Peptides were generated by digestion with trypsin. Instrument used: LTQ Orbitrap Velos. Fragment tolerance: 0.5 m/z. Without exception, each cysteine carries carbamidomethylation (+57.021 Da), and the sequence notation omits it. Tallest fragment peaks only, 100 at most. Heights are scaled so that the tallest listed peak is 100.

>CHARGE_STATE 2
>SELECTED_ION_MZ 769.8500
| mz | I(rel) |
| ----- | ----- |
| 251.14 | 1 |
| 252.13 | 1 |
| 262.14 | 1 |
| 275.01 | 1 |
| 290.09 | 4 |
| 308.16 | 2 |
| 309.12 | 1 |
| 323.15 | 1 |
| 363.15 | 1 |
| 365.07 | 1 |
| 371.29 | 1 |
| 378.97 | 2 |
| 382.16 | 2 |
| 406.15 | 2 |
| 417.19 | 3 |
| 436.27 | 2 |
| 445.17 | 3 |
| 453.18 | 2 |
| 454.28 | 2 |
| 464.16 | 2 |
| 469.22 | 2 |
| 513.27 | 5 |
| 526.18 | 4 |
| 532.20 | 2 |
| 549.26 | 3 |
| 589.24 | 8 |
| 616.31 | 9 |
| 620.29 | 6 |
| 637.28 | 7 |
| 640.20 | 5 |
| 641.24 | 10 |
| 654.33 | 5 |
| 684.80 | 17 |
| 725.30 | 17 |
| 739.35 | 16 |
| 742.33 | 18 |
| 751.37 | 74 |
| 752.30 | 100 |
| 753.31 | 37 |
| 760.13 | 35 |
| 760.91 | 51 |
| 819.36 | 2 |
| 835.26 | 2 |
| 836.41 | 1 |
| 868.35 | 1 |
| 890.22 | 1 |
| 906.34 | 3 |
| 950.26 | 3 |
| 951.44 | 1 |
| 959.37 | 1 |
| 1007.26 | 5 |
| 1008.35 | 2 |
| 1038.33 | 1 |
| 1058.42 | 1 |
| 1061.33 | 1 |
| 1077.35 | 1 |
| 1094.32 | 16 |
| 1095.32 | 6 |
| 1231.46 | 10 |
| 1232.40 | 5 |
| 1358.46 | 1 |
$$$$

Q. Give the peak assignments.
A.
y5: 589.24
y8 +SDD: 906.34
y9 +T: 1007.26
y10 +S: 1094.32
y11 +H: 1231.46
y11 2+: 616.31
y12 2+ +H: 684.80
b4: 445.17
b5 +S: 532.20
b8 +TSD: 835.26
b9 +D: 950.26
b13: 1358.46
b3-H2O: 290.09
a4: 417.19
p-H2O 2+: 760.91
b8 13C: 836.41
b9 13C: 951.44
y9 13C: 1008.35
y10 13C: 1095.32
y11 13C: 1232.40

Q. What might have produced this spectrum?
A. IGHHSTSDDSSAYR(+6.02)
Match confidence: very high
Close rivals: none found

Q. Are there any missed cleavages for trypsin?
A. No, none.

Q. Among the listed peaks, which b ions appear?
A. b4, b5, b8, b9 and b13.

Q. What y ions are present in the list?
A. y5, y8, y9, y10, y11 and y12.